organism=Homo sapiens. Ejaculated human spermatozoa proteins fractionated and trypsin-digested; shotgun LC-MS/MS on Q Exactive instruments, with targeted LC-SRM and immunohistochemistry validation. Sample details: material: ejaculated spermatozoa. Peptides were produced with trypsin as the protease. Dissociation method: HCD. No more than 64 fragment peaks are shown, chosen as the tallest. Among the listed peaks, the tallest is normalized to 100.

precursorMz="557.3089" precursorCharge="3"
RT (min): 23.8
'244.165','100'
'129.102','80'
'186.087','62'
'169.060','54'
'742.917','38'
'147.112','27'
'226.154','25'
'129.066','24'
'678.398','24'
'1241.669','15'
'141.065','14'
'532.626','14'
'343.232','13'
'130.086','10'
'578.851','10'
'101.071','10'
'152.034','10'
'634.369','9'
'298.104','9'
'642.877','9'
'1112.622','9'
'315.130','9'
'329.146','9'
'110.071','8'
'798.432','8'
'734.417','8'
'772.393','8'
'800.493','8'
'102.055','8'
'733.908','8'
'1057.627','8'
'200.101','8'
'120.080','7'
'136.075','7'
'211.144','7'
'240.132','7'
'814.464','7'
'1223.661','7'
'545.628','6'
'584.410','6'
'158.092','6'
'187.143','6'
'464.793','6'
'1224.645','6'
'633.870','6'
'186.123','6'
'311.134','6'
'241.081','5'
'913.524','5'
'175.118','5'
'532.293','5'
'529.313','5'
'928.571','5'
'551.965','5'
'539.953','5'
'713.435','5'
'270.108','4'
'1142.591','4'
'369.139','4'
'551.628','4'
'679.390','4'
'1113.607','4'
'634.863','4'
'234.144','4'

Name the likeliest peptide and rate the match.
GQEAQVEKSELKVPK
Conf.: 0.99
Next best: -

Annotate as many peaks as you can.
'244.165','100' y2
'129.102','80' y1-H2O
'186.087','62' b2
'169.060','54' b2-NH3
'742.917','38' y13 2+
'147.112','27' y1
'226.154','25' y2-H2O
'129.066','24' ?
'678.398','24' y12 2+
'1241.669','15' ?
'141.065','14' ?
'532.626','14' ?
'343.232','13' y3
'130.086','10' y1-NH3
'578.851','10' y10 2+
'101.071','10' Imm-Q
'152.034','10' ?
'634.369','9' y11-NH3 2+
'298.104','9' b3-NH3
'642.877','9' y11 2+
'1112.622','9' ?
'315.130','9' b3
'329.146','9' int. QEA
'110.071','8' ?
'798.432','8' y14-NH3 2+
'734.417','8' ?
'772.393','8' ?
'800.493','8' y7
'102.055','8' Imm-E
'733.908','8' y13-H2O 2+
'1057.627','8' y9
'200.101','8' int. AQ
'120.080','7' ?
'136.075','7' ?
'211.144','7' ?
'240.132','7' ?
'814.464','7' ?
'1223.661','7' ?
'545.628','6' ?
'584.410','6' y5
'158.092','6' a2
'187.143','6' ?
'464.793','6' y8 2+
'1224.645','6' ?
'633.870','6' y11-H2O 2+
'186.123','6' ?
'311.134','6' int. QEA-H2O
'241.081','5' ?
'913.524','5' ?
'175.118','5' ?
'532.293','5' ?
'529.313','5' y9 2+
'928.571','5' y8
'551.965','5' precursor-NH3 3+ isotope
'539.953','5' ?
'713.435','5' ?
'270.108','4' ?
'1142.591','4' ?
'369.139','4' b4-NH3
'551.628','4' precursor-NH3 3+
'679.390','4' ?
'1113.607','4' ?
'634.863','4' ?
'234.144','4' ?